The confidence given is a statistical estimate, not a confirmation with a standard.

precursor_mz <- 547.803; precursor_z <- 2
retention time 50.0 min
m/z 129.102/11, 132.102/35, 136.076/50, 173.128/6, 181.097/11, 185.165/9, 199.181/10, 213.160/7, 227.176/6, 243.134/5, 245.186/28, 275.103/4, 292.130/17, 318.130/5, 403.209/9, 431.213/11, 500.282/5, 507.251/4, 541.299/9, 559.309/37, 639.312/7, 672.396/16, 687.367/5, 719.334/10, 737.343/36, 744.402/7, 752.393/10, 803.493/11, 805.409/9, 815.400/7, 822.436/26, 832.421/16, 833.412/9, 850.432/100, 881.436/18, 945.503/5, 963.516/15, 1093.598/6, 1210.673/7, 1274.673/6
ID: YQKSTELLI (99%)
Modifications: none
Formula: C50H83N11O16
Monoisotopic mass: 1093.6019 Da
Intensity explained: 65%
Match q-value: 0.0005
Peak assignments: 132.102 = y(1), 136.076 = immonium Y, 227.176 = y(2)-H2O, 243.134 = internal EL, 245.186 = y(2), 275.103 = b(2)-NH3, 292.130 = b(2), 318.130 = internal STE, 431.213 = internal STEL, 507.251 = b(4), 719.334 = b(6)-H2O, 737.343 = b(6), 803.493 = y(7), 822.436 = a(7), 832.421 = b(7)-H2O, 833.412 = b(7)-NH3, 850.432 = b(7), 945.503 = b(8)-H2O, 963.516 = b(8)

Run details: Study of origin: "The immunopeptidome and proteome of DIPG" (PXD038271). The sample was sourced from Homo sapiens. Experimental condition: strain: SU-DIPG35; material: cultured cells; health: diffuse intrinsic pontine glioma; medium: tumor stem medium; extract: HLA-A2 peptide pull-down (BB7.2); method: Q Exactive Plus, nanoLC-MS/MS DDA. The spectra come from peptides that were not subjected to protease digestion.